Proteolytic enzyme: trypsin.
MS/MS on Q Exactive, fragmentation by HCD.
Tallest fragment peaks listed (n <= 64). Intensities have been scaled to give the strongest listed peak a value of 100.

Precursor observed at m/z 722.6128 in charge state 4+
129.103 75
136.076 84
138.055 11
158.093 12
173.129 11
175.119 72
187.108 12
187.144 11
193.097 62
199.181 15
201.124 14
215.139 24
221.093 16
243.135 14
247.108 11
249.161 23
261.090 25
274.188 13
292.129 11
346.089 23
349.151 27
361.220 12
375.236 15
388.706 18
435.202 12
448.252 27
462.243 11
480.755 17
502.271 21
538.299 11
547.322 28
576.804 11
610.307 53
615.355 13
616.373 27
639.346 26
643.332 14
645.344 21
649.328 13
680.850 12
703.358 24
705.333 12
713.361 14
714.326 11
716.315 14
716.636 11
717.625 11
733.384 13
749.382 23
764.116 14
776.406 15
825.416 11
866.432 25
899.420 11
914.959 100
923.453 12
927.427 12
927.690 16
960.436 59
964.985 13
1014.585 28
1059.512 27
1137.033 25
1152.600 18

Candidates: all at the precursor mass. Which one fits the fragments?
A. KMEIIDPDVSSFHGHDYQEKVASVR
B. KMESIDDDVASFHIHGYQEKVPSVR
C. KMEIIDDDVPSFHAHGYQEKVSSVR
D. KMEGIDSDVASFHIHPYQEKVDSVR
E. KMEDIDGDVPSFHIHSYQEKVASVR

Chosen: C (KMEIIDDDVPSFHAHGYQEKVSSVR). Ion matches (b and y): 7 for A, 3 for B, 18 for C, 4 for D and 3 for E.

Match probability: 99%
Labelled peaks:
914.959: y16(2+)
136.076: Y immonium
175.119: y1
193.097: int. GY-CO
960.436: b8
610.307: y16(3+)
547.322: y5
349.151: int. GYQ
1059.512: b9
448.252: y4
261.090: int. ME
866.432: y15(2+)
1137.033: y20(2+)
215.139: int. EI-CO
346.089: int. DDD
749.382: y13(2+)
502.271: b4
1152.600: y10
221.093: int. GY
713.361: b6-NH3
643.332: y17(3+)
243.135: int. EI
615.355: b5
274.188: y2
680.850: y12(2+)
361.220: y3
158.093: y1-NH3
187.108: int. VS
576.804: y10(2+)
292.129: int. YQ